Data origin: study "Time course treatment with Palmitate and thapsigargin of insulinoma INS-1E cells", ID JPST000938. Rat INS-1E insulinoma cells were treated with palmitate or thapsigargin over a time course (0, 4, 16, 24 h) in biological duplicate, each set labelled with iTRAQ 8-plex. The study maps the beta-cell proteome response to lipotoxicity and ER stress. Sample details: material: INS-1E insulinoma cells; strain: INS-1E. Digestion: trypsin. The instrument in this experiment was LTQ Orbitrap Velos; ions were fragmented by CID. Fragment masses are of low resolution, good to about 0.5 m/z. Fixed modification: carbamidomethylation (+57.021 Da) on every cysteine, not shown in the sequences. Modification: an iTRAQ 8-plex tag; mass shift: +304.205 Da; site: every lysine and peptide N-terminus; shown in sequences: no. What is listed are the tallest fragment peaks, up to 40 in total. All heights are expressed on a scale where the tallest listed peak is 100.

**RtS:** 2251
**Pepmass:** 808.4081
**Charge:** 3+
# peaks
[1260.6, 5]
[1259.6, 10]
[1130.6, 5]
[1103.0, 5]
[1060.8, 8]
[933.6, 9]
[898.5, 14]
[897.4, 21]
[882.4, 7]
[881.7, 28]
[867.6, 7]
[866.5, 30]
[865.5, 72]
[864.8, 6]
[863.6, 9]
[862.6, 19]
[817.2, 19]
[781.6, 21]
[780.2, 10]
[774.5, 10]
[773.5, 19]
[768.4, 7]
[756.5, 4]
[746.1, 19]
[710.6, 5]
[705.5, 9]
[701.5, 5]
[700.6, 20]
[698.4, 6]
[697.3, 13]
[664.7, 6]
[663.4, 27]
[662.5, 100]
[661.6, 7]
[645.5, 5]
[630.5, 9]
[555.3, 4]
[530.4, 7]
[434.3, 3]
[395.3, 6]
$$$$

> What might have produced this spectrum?
EASLCPPAECAAAEPKN
Chance of being right: 99%

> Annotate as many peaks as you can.
662.5: y3
862.6: y5
933.6: y6
780.2: y12^2
434.3: b1
705.5: b4
865.5: b5
1130.6: b8
1259.6: b9
630.5: b9^2
710.6: b10^2
746.1: b11^2
781.6: b12^2
817.2: b13^2
881.7: b14^2
645.5: y3-NH3
773.5: y4-H2O
663.4: y3 M+1
863.6: y5 M+1
866.5: b5 M+1
1260.6: b9 M+1